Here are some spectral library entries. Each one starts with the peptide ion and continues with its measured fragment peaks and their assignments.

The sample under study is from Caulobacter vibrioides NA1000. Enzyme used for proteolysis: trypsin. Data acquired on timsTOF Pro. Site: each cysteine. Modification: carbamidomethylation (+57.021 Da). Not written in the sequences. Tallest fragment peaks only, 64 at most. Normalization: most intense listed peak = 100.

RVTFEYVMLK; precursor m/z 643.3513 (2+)
272.1721  1 / 273.1742  2 / 284.1989  1 / 310.1191  1 / 326.1890  1 / 328.1997  1 /
354.1382  1 / 355.1282  1 / 391.2360  3 y3 / 468.2083  1 / 469.1956  1 / 490.3026  1 y4 /
513.7567  1 b8^2 / 534.2136  1 / 602.3526  1 / 608.7469  1 / 633.3342  8 b5 / 653.3757  1 y5 /
726.3246  1 / 728.3871  6 / 785.3854  1 / 796.3978  8 b6 / 799.4213  9 / 799.4363  3 /
895.4691  6 b7 / 896.5007  1 / 1000.5114  2 / 1011.5323  1 / 1026.5081  3 b8 / 1027.4966  1 /
1059.4886  1 / 1111.6014  1 / 1139.6110  3 / 1141.5934  1 / 1285.6953  100 precursor
Est. probability: 99%

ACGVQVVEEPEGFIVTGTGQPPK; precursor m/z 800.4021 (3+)
289.0970  11 b3 / 303.1594  13 / 341.2207  22 y3 / 385.2475  10 / 388.1654  19 b4 / 393.7132  9 /
404.2073  14 / 433.7432  14 y9-H2O^2 / 435.2385  9 / 439.2383  11 / 458.2126  10 / 470.2801  11 /
473.6204  11 / 496.2779  12 / 499.7976  10 / 516.2253  10 b5 / 525.7454  12 / 526.3011  14 y5 /
544.2766  24 int. PEGFI / 578.2812  10 / 592.3367  11 y12-H2O^2 / 603.3323  10 / 615.2946  75 b6 / 627.3507  20 y6 /
628.2795  11 / 632.8283  11 / 641.2991  13 / 643.8021  14 / 684.3669  76 y7 / 684.3818  10 /
702.3164  17 / 756.3523  11 / 759.8577  10 / 785.4167  100 y8 / 788.3568  14 / 794.3974  11 precursor-H2O^3 /
838.4277  17 / 859.3527  10 / 862.4160  13 / 867.4720  13 y9-NH3 / 884.4801  55 y9 / 884.4936  45 /
901.4346  18 / 938.4503  17 / 941.9671  11 / 965.4600  18 / 966.4996  11 / 972.4444  41 b9 /
972.4761  13 / 975.4434  19 / 996.5842  64 / 1048.5437  10 / 1066.5067  10 / 1112.5509  36 /
1126.6306  25 y11-H2O / 1144.6216  16 y11 / 1183.5408  11 / 1183.5743  16 / 1230.2433  10 / 1256.5598  12 /
1270.6926  10 / 1401.6475  21 / 1427.7511  72 y14 / 1765.9117  32
Est. probability: 99%

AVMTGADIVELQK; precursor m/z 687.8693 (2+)
233.0896  6 / 260.1032  5 / 275.1809  6 / 286.5300  11 / 311.1685  13 / 314.1537  6 /
329.1815  6 / 370.2467  6 y3-H2O / 382.2125  5 / 388.2554  21 y3 / 424.1999  7 / 442.2100  6 b5-H2O /
448.2307  5 / 456.2482  5 / 457.2296  7 int. DIVE / 493.2471  6 / 499.2896  5 y4-H2O / 503.2709  4 /
513.2624  12 / 515.2449  5 / 517.2960  4 y4 / 532.2690  6 / 538.3065  7 / 550.3126  4 /
552.2198  5 / 561.2763  5 / 568.3209  5 / 569.8091  6 / 589.2721  10 / 593.8071  18 y11-H2O^2 /
616.3656  24 y5 / 616.4465  4 / 616.7768  6 / 619.3710  5 / 628.3290  5 / 629.2780  4 /
641.3510  5 / 643.3463  6 y12-H2O^2 / 646.3291  4 / 657.3394  11 / 665.3715  4 / 669.8556  6 /
671.3835  5 / 679.8264  7 / 710.7845  7 / 727.3909  5 / 729.4489  27 y6 / 769.3965  5 /
798.2819  5 / 799.4142  6 / 844.4730  26 y7 / 915.5126  29 y8 / 962.5204  4 / 969.4792  5 /
972.4990  5 / 972.5353  87 y9 / 974.5839  5 / 1055.5737  4 y10-H2O / 1058.4978  5 / 1073.5865  48 y10 /
1186.6312  21 / 1204.6248  100 y11 / 1356.7178  31 / 1374.6454  10
Est. probability: 99%

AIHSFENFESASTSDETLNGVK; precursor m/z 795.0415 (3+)
303.2008  19 y3 / 446.1880  10 / 451.1991  12 / 461.2303  10 / 465.2120  11 b8-NH3^2 / 473.7192  11 b8^2 /
474.2225  12 b8^2 isotope / 474.7277  18 / 524.2516  12 / 530.3325  11 y5 / 530.3566  10 / 538.2510  23 b9^2 /
551.2454  11 / 556.7426  11 / 557.7756  28 / 558.7582  11 / 564.2438  11 / 572.7585  46 b10-H2O^2 /
573.2497  27 b10-NH3^2 / 576.7585  13 / 581.7624  26 b10^2 / 584.2858  12 / 591.7579  11 / 599.7612  15 /
600.2546  12 / 608.2720  33 b11-H2O^2 / 612.9290  10 / 615.2649  13 / 617.2842  14 b11^2 / 630.2733  13 /
631.3452  13 / 631.3766  26 y6 / 633.5114  11 / 634.2704  11 / 639.2875  14 / 651.7983  16 b12-H2O^2 /
652.2037  10 / 702.3119  14 b13-H2O^2 / 702.8147  23 b13-NH3^2 / 711.3293  15 b13^2 / 761.6814  20 / 764.3626  11 /
778.0336  10 / 783.0328  45 / 799.3631  34 b7 / 875.4432  28 y8 / 892.3632  11 / 945.4514  41 y9-NH3 /
946.4288  25 b8 / 962.4748  100 y9 / 1061.4622  12 / 1063.4922  12 / 1063.5284  87 y10 / 1075.4730  32 b9 /
1114.4845  11 / 1132.5510  10 y11-H2O / 1144.5142  15 b10-H2O / 1150.5569  37 y11 / 1162.5216  12 b10 / 1216.5449  47 b11-NH3 /
1320.5685  56 b12 / 2347.0728  65 / 2349.0789  22 / 2367.0928  25
Est. probability: 99%